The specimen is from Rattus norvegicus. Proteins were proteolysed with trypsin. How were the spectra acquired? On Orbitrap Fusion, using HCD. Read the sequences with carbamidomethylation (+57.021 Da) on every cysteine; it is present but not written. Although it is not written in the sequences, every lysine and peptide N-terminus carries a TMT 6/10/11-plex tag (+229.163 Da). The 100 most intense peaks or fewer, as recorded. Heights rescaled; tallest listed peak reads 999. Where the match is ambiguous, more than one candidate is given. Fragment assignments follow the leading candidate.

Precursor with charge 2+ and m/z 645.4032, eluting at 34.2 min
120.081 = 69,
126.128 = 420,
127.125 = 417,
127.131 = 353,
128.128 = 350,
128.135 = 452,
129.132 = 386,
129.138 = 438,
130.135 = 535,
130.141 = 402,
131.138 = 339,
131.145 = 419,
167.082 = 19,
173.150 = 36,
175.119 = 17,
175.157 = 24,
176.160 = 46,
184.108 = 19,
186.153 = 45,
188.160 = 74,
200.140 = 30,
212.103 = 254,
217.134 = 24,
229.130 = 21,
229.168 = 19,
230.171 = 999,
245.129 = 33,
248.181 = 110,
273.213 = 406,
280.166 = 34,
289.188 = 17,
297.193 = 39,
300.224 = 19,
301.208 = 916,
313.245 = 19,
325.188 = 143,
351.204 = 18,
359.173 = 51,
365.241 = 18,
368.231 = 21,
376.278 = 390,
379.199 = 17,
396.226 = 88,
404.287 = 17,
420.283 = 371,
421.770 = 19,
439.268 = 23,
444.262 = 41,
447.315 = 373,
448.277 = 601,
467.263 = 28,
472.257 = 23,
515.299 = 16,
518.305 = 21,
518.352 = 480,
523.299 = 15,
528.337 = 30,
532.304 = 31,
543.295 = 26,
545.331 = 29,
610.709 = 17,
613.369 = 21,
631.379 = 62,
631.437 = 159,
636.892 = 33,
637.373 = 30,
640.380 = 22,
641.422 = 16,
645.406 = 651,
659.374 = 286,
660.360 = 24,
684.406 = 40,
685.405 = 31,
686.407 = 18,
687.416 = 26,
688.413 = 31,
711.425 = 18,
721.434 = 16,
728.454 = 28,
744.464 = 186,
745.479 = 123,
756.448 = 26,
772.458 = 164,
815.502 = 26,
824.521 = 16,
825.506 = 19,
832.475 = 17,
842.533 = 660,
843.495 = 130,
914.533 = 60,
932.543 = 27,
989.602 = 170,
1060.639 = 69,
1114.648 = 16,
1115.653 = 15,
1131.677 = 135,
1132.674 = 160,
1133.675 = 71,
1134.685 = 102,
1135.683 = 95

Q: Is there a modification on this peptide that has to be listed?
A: No reportable modification.

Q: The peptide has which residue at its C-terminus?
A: Residue: lysine (K).

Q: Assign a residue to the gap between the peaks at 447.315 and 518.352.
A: A difference of 71.037 is observed; it matches alanine (A), residue mass 71.037.

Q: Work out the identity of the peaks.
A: 376.278 = y1 | 447.315 = y2 | 518.352 = y3 | 631.437 = y4 | 745.479 = y5 | 842.533 = y6 | 421.770 = y6^2 | 989.602 = y7 | 301.208 = b1 | 448.277 = b2 | 545.331 = b3 | 659.374 = b4 | 772.458 = b5 | 843.495 = b6 | 914.533 = b7 | 728.454 = y5-NH3 | 825.506 = y6-NH3 | 273.213 = a1 | 420.283 = a2 | 631.379 = a4 | 744.464 = a5 | 815.502 = a6 | 636.892 = prec-NH3^2 | 645.406 = prec^2 | 184.108 = int. PN-CO | 212.103 = int. PN | 217.134 = int. FP-CO | 245.129 = int. FP | 325.188 = int. PNI | 359.173 = int. FPN | 396.226 = int. PNIA | 467.263 = int. PNIAA | 472.257 = int. FPNI | 120.081 = imm F | 230.171 = tag ion | 126.128 = reporter ion | 127.125 = reporter ion | 127.131 = reporter ion | 128.128 = reporter ion | 128.135 = reporter ion | 129.132 = reporter ion | 129.138 = reporter ion | 130.135 = reporter ion | 130.141 = reporter ion | 131.138 = reporter ion | 131.145 = reporter ion

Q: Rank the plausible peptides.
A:
1. AFPNIAAK (99%)